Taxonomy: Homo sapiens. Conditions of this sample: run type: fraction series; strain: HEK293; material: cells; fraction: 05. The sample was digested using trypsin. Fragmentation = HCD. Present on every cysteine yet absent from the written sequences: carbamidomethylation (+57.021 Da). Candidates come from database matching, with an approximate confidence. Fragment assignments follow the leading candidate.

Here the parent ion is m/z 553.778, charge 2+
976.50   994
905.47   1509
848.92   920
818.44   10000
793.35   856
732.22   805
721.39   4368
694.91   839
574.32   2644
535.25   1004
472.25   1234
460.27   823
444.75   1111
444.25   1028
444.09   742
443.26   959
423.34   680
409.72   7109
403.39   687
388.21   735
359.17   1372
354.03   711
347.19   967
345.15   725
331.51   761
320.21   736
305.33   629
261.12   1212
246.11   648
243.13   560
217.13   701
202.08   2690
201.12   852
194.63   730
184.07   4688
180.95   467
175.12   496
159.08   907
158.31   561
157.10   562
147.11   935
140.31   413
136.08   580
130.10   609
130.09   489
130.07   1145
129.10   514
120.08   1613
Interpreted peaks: 147.11: y1 +K | 347.19: y3 +AE | 460.27: y4 +L | 574.32: y5 +N | 721.39: y6 +F | 818.44: y7 +P | 409.72: y7^2+ | 905.47: y8 +S | 976.50: y9 +A | 202.08: b2 +(+43.01)-SA | 129.10: y1-H2O | 130.09: y1-NH3 | 184.07: b2-H2O | 261.12: a3 | 159.08: int. AS | 359.17: int. PFN | 120.08: Imm-F
Candidates, best first:
1) (+43.01)-SASPFNLAEK, probability 0.99
Mods: carbamylation on the N-terminus
Monoisotopic mass: 1105.5404 Da
Source protein: Proteasome adapter and scaffold protein ECM29 (ECPAS, Q5VYK3)
Protein positions: 157-166
Species: Homo sapiens
Neutral mass: 1105.541 Da
Order taken from the database: A8-E9